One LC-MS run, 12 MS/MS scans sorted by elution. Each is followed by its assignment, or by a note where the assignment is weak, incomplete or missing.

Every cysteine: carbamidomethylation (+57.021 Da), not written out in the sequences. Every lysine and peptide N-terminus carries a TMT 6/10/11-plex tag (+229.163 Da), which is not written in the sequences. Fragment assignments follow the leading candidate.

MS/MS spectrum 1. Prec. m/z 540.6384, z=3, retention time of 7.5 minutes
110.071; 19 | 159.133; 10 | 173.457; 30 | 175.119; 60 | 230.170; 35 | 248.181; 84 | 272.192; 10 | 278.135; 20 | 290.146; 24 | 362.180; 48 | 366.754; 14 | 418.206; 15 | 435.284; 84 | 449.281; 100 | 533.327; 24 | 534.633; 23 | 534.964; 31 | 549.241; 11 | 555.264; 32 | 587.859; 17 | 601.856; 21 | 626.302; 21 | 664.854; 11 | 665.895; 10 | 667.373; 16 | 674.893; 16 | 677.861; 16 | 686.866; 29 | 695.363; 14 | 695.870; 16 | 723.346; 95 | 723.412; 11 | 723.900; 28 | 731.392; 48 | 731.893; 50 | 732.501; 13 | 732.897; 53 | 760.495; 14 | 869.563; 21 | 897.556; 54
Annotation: none made
Possible identities: unidentified
Neutral mass: 1618.893 Da

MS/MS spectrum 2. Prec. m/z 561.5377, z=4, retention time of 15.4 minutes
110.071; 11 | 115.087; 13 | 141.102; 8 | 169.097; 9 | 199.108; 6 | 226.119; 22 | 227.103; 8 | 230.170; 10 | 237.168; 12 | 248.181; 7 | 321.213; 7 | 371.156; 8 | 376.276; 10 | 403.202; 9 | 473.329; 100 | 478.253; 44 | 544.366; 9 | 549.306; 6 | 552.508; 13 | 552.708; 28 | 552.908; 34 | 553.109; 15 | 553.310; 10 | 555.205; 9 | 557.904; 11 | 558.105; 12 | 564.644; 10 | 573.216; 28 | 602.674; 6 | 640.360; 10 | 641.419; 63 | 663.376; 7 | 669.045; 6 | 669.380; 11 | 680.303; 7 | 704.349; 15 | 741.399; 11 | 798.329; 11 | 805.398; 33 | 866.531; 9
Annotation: int(PA-CO) (141.102) | int(PA) (169.097) | int(TP) (199.108) | int(PQ) (226.119) | int(PE) (227.103) | intact tag (230.170) | y2²⁺ (237.168) | y4²⁺ (321.213) | int(PTGD) (371.156) | y1 (376.276) | y2 (473.329) | b2 (478.253) | y3 (544.366) | int(PTGDSD) (573.216) | y4 (641.419) | b4 (704.349) | b5-CH4SO (741.399) | b5 (805.398) | y6 (866.531)
Possible identities:
1) TM(+15.99)PETPTGDSDPQPAPK 99%
PTMs: oxidation on M2
Chemical formula: C90[13C]8H157N21[15N]2O34S
Theoretical neutral mass: 2242.1193 Da
Neutral mass: 2242.122 Da

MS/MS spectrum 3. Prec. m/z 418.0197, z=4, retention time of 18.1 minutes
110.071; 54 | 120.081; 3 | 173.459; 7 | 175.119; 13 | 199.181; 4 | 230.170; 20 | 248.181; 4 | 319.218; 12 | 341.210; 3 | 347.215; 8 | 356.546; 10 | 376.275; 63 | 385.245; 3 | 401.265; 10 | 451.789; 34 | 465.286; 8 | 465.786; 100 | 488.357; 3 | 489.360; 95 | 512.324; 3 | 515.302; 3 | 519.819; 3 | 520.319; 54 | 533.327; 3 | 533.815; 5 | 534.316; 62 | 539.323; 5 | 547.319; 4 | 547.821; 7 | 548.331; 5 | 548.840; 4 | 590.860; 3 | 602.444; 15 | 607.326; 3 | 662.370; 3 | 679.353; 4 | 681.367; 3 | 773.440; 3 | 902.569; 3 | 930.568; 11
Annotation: none made
Possible identities: none found
Neutral mass: 1668.050 Da

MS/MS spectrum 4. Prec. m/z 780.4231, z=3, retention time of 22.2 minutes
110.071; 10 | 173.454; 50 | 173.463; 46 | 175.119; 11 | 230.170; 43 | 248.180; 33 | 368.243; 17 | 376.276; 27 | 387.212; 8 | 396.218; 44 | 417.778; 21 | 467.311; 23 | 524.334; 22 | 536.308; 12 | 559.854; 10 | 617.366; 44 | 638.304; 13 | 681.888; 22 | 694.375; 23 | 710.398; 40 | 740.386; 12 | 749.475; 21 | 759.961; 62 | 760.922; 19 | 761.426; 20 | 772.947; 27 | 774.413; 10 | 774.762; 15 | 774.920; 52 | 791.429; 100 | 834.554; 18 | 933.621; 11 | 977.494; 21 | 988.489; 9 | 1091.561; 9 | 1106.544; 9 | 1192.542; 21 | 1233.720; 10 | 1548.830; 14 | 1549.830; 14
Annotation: intact tag (230.170) | y1 (376.276) | y7²⁺ (617.366) | y8²⁺ (681.888) | b9²⁺ (760.922) | b9²⁺ M+1 (761.426) | p-H2O³⁺ (774.413) | p-NH3³⁺ (774.762) | b6 (977.494) | b7 (1106.544) | y7 (1233.720)
Possible identities:
1) RSLMEMEGKEDAQK 30%
2) HGPSPSQWPAEYLQRK 5%
Neutral mass: 2338.247 Da

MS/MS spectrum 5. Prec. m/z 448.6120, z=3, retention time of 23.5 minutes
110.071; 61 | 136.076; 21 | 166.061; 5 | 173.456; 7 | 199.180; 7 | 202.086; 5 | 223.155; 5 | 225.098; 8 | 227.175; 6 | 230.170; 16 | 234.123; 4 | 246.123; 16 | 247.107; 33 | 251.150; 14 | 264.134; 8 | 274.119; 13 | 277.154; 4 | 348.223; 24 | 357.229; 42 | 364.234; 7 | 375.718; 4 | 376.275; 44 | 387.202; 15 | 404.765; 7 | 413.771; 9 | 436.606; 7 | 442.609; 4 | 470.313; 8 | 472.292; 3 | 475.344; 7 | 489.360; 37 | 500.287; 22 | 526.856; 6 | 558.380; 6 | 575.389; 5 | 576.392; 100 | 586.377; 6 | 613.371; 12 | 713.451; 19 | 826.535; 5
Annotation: none made
Possible identities: unknown
Neutral mass: 1342.814 Da

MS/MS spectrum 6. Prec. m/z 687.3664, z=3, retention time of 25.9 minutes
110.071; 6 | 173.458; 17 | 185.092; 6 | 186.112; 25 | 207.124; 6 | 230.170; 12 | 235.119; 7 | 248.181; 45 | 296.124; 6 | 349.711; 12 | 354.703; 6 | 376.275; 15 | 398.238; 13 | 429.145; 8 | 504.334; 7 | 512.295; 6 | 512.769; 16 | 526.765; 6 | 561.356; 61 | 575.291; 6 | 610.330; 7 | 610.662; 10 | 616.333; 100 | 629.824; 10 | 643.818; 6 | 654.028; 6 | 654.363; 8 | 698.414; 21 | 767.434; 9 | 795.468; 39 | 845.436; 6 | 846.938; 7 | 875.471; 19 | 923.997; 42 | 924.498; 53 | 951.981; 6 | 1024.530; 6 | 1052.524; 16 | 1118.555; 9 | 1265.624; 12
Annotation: none made
Possible identities: no reliable match
Neutral mass: 2059.077 Da

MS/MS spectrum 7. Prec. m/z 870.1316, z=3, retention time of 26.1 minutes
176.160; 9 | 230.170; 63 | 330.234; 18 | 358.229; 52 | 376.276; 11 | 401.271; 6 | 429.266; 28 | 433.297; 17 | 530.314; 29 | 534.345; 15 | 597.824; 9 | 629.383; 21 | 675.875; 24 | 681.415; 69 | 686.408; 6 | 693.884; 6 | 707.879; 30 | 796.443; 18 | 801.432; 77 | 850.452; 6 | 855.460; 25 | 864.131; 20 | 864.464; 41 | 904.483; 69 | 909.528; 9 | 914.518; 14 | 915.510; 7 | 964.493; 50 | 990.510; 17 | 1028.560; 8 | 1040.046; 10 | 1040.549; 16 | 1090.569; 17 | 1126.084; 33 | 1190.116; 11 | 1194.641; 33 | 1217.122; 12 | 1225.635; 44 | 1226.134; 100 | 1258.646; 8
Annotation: intact tag (230.170) | a1 (330.234) | b1 (358.229) | y1 (376.276) | a2 (401.271) | b2 (429.266) | y2 (433.297) | b3 (530.314) | y3 (534.345) | y9²⁺ (597.824) | b4 (629.383) | y10²⁺ (675.875) | y4 (681.415) | b5 (686.408) | b11²⁺ (707.879) | y5 (796.443) | b6 (801.432) | p-H2O³⁺ (864.131) | p-NH3³⁺ (864.464) | y14²⁺ (904.483) | y6 (909.528) | b7 (914.518) | b16²⁺ (964.493) | y16²⁺ (990.510) | b8 (1028.560) | y17²⁺ (1040.046) | y17²⁺ M+1 (1040.549) | y18²⁺ (1090.569) | y19²⁺ (1126.084) | y9 (1194.641) | b10 (1258.646)
Possible identities:
1) QATVGDINTERPGMLDFTGK 99%
PTMs: only the fixed ones
Chemical formula: C107[13C]8H188N28[15N]2O36S
Theoretical neutral mass: 2607.3732 Da
Neutral mass: 2607.373 Da

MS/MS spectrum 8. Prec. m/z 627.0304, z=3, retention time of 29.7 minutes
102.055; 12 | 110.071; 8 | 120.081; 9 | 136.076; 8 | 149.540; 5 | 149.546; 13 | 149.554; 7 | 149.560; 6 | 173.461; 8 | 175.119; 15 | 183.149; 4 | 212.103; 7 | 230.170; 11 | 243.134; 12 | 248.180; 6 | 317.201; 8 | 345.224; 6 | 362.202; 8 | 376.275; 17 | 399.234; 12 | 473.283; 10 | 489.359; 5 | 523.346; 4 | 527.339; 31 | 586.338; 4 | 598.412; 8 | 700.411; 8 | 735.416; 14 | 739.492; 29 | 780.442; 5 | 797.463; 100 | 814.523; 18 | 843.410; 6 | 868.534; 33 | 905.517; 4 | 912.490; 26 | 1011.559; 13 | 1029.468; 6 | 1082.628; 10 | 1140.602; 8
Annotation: none made
Possible identities: no peptide assigned
Neutral mass: 1878.069 Da

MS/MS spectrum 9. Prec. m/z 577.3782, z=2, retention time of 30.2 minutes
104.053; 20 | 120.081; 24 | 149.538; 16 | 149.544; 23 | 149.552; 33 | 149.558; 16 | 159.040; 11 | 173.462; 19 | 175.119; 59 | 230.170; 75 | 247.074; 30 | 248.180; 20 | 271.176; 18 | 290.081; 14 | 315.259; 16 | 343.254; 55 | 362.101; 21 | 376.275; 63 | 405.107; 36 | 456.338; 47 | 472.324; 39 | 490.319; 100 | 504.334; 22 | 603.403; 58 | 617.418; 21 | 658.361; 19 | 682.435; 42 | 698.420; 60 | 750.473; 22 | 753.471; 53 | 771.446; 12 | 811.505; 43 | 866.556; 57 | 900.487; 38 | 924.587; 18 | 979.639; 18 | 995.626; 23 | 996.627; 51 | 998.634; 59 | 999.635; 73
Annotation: y1 (175.119) | intact tag (230.170) | y2-NH3 (271.176) | a1 (315.259) | b1 (343.254) | b2 (456.338) | y4 (472.324) | b4 (682.435) | y6 (698.420) | b5 (753.471) | y7 (811.505) | b6 (866.556) | b7 (979.639)
Possible identities:
1) LLPEALIR 90%
PTMs: only the fixed ones
Chemical formula: C51[13C]4H97N12[15N]O13
Theoretical neutral mass: 1152.7433 Da
Neutral mass: 1152.742 Da

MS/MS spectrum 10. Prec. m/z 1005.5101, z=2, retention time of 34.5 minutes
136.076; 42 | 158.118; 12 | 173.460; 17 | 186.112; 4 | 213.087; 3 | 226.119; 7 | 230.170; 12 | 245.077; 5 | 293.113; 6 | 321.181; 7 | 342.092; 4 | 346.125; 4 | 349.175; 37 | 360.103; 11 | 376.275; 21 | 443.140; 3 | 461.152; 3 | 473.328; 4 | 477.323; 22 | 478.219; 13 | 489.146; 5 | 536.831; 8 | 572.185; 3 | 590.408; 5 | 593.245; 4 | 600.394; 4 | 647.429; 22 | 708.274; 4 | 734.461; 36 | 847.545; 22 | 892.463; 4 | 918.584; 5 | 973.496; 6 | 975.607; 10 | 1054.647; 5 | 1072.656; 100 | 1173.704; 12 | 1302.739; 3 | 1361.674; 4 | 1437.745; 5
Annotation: none made
Possible identities: unassigned
Neutral mass: 2009.006 Da

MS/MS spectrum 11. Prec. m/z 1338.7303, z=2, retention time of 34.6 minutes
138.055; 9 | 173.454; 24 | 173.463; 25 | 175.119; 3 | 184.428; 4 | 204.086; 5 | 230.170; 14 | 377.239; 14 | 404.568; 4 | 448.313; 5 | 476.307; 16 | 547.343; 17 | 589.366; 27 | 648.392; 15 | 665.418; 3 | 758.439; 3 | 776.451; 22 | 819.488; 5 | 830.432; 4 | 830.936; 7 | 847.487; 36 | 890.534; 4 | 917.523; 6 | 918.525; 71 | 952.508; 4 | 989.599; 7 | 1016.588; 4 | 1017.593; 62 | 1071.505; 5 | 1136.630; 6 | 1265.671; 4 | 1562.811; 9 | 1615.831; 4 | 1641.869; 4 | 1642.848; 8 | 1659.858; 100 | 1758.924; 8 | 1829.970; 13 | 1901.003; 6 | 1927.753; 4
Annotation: y1 (175.119) | intact tag (230.170) | b1 (377.239) | a2 (448.313) | b2 (476.307) | b3 (547.343) | y5 (589.366) | b4 (648.392) | b5-H2O (758.439) | b5 (776.451) | a6 (819.488) | y15²⁺ (830.432) | y15²⁺ M+1 (830.936) | b6 (847.487) | a7 (890.534) | b7 (918.525) | y8 (952.508) | a8 (989.599) | b8 (1017.593) | y10 (1136.630) | y11 (1265.671) | y14 (1562.811) | y15 (1659.858) | y16 (1758.924) | y17 (1829.970) | y18 (1901.003)
Possible identities:
1) FVATQAAVPPAEELAFTDSLITR 99%
PTMs: only the fixed ones
Chemical formula: C119[13C]4H195N28[15N]O37
Theoretical neutral mass: 2675.4373 Da
Neutral mass: 2675.446 Da

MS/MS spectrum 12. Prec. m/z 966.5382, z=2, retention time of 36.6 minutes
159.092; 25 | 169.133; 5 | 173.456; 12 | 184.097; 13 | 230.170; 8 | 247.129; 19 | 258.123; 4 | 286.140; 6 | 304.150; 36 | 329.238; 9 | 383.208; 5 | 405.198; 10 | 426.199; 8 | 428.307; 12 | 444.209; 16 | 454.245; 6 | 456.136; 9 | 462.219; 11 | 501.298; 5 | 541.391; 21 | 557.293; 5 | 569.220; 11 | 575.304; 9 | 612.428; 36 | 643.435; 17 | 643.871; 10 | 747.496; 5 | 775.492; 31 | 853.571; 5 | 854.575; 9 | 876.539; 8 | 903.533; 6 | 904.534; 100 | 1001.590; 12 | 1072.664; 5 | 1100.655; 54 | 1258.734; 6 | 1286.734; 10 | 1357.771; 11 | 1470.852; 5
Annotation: none made
Possible identities: not identified
Neutral mass: 1931.062 Da

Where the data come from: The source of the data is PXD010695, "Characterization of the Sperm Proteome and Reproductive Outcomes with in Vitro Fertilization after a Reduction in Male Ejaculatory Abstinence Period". The specimen is from Homo sapiens. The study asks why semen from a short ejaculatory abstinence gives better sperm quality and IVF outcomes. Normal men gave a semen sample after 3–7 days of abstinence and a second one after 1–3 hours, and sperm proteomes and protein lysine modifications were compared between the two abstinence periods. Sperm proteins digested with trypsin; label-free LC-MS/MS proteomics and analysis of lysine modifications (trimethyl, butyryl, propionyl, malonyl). Experimental condition: material: sperm from semen; clinical group: normal. The digestion used trypsin. Acquisition details: instrument Orbitrap Fusion, fragmentation HCD.